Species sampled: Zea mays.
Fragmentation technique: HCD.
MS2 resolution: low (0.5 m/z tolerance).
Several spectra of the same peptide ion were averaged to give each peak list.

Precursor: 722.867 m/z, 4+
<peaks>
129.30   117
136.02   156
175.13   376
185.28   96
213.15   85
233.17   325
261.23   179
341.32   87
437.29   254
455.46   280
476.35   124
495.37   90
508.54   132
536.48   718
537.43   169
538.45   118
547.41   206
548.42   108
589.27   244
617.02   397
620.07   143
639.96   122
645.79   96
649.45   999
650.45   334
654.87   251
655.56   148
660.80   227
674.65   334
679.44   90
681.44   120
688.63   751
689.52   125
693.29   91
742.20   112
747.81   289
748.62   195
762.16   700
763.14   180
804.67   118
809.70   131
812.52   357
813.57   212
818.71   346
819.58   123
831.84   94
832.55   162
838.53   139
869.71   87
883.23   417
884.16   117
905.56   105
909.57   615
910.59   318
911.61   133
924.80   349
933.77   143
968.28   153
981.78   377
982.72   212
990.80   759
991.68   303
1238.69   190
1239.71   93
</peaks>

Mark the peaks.
649.45: y5 | 990.80: b17^2 | 688.63: b12^2 | 536.48: y4 | 762.16: b13^2 | 909.57: y7 | 883.23: b15^2 | 981.78: b17-18^2 | 175.13: y1 | 812.52: y6 | 818.71: b14^2 | 650.45: y5 isotope | 910.59: y7 isotope | 455.46: y7^2 | 437.29: y3 | 589.27: b15^3 | 813.57: y6 isotope | 1238.69: b11 | 537.43: y4 isotope | 136.02: imm(Y) | 933.77: b16^2 | 620.07: b11^2 | 508.54: b13^3 | 809.70: b14-18^2 | 681.44: b6 | 1239.71: b11 isotope | 679.44: b12-18^2 | 341.32: b6^2

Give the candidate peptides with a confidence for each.
ADRPIQIGSHYHFIETNPYLVFDR, secure

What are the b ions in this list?
b6, b11, b12, b13, b14, b15, b16 and b17.

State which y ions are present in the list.
y1, y3, y4, y5, y6 and y7.